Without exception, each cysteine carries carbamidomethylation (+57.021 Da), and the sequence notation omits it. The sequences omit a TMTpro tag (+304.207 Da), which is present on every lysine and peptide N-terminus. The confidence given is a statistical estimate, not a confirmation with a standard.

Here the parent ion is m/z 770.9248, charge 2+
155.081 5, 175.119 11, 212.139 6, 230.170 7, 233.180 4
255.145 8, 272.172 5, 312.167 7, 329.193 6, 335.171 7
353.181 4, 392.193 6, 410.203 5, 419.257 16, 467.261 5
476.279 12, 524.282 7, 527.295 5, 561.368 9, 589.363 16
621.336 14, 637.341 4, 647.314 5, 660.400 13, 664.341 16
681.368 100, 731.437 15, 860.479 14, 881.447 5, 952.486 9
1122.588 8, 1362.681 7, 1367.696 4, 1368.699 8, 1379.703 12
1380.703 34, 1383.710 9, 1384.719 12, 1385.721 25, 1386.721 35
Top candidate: NGLAAEPGPTGPR
Probability correct: 99%
Mods: only the fixed ones; Chemical formula: C60[13C]7H110N18[15N]2O21; Theoretical neutral mass: 1539.8330 Da; Intensity explained: 59%; Bond coverage: 10 of 12; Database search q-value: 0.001; Protein match: Sphingosine-1-phosphate phosphatase 1 (Sgpp1, Q99P55); Organism: Rattus norvegicus
Annotation:
ion	m/z
y1	175.119
y2	272.172
y3	329.193
y5	527.295
y7	681.368
y9	881.447
y10	952.486
y12	1122.588
b1	419.257
b2	476.279
b3	589.363
b4	660.400
b5	731.437
b6	860.479
y2-NH3	255.145
y3-NH3	312.167
y7-NH3	664.341
y11-H2O(2+)	524.282
a3	561.368
internal-PG	155.081
internal-PGPT	353.181
internal-PGPTG	410.203

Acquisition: The sample was prepared from Rattus norvegicus. Sample conditions: material: whole brain. Proteolysis: trypsin. Fragmentation: HCD; instrument: Orbitrap Fusion.